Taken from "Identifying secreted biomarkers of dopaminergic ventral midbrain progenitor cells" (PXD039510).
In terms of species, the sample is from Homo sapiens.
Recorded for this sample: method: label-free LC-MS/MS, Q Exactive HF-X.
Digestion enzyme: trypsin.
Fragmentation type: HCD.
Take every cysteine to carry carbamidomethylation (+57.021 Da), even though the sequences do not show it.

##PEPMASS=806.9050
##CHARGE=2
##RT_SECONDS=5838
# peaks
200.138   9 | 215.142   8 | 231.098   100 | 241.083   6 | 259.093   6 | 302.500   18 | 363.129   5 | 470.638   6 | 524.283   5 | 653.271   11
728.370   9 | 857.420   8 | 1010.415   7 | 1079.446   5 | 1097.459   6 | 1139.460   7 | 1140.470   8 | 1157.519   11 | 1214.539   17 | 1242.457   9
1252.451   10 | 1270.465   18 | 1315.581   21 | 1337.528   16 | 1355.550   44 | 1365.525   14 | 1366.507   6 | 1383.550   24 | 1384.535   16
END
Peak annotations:
mz,ion
524.283,y4
728.370,y6
857.420,y7
1157.519,y10
1214.539,y11
1315.581,y12
Candidate: LAITGGNEEGFFTTR
Reliability: 0.90
PTMs: none
Calculated monoisotopic mass: 1611.7893 Da
Precursor error: +3.8 ppm
Explained intensity: 17%
Bond coverage: 6 of 14
Protein match: Isoform C of Fibulin-1 (FBLN1, P23142-4)
Taxon: Homo sapiens
Precursor neutral mass: 1611.795 Da
Termini: one end was not made by the enzyme